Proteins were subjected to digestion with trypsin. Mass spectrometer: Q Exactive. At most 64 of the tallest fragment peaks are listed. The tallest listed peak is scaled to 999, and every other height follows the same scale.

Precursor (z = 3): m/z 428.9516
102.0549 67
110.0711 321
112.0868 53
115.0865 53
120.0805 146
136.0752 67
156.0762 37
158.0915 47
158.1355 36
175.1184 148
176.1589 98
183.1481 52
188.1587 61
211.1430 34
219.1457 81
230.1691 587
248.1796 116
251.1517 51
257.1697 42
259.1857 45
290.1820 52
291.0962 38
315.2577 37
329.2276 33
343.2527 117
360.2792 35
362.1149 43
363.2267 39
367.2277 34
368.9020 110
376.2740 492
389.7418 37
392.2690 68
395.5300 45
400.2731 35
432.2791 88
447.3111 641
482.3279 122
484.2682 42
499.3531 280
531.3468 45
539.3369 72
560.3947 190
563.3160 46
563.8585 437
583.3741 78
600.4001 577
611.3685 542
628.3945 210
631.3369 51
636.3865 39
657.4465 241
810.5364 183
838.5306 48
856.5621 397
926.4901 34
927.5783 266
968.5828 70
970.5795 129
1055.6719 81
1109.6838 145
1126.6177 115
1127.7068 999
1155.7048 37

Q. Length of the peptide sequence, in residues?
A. 7 residues.

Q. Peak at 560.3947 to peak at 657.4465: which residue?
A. Here the gap is 97.0518, a match for proline (P) with its residue mass of 97.0528.

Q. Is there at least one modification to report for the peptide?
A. Yes, it has a TMT 6/10/11-plex tag on the N-terminus and a TMT 6/10/11-plex tag on K7.

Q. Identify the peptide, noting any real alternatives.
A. [TMT6plex]-IREPLAK[TMT6plex] (0.99)

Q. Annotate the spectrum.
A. {"376.2740": "y1+", "447.3111": "y2+", "560.3947": "y3+", "657.4465": "y4+", "329.2276": "y4++", "343.2527": "b1+", "499.3531": "b2+", "628.3945": "b3+", "363.2267": "b4++", "838.5306": "b5+", "482.3279": "b2-NH3+", "611.3685": "b3-NH3+", "315.2577": "a1+", "600.4001": "a3+", "810.5364": "a5+", "102.0549": "imm. E", "112.0868": "imm. R-NH3", "230.1691": "whole tag"}